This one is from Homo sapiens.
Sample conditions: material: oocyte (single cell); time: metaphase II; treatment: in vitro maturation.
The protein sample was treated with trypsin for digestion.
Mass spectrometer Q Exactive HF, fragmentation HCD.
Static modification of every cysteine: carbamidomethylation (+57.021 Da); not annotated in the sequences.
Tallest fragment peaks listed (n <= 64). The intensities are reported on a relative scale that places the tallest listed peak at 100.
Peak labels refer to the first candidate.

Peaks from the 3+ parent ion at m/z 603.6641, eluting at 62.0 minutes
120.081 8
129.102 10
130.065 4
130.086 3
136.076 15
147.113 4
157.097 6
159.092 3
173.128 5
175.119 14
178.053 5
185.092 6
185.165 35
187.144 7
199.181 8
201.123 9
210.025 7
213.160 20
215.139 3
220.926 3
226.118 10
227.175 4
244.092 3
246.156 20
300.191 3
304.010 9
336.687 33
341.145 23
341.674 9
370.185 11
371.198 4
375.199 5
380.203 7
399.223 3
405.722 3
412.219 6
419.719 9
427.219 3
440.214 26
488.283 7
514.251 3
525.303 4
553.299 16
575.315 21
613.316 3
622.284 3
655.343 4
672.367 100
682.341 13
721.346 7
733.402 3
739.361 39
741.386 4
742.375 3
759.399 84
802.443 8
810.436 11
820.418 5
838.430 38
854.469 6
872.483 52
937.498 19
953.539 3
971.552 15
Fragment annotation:
* 175.119 = y1 +R
* 246.156 = y2 +A
* 375.199 = y3 +E
* 488.283 = y4 +L
* 575.315 = y5 +S
* 672.367 = y6 +P
* 336.687 = y6 2+
* 759.399 = y7 +S
* 380.203 = y7 2+
* 872.483 = y8 +L
* 971.552 = y9 +V
* 226.118 = b2 +PQ
* 341.145 = b3 +D
* 440.214 = b4 +V
* 553.299 = b5 +L
* 682.341 = b6 +E
* 739.361 = b7 +G
* 838.430 = b8 +V
* 937.498 = b9 +V
* 655.343 = y6-NH3
* 741.386 = y7-H2O
* 742.375 = y7-NH3
* 371.198 = y7-H2O 2+
* 854.469 = y8-H2O
* 953.539 = y9-H2O
* 721.346 = b7-H2O
* 820.418 = b8-H2O
* 412.219 = a4
* 525.303 = a5
* 810.436 = a8
* 129.102 = internal GV-CO
* 157.097 = internal GV
* 173.128 = internal LS-CO
* 185.092 = internal SP
* 185.165 = internal VL-CO
* 201.123 = internal LS
* 213.160 = internal VL
* 244.092 = internal QD
* 300.191 = internal VLS
* 399.223 = internal VLEG
* 427.219 = internal PSLE
Match: PQDVLEGVVLSPSLEAR
Confidence: 0.99
Formula: C79H133N21O27
Calculated mass: 1807.9680 Da
Precursor error: +1.4 ppm
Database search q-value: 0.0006
Measured neutral mass: 1807.970 Da
Order not shown by the fragments: P1-Q2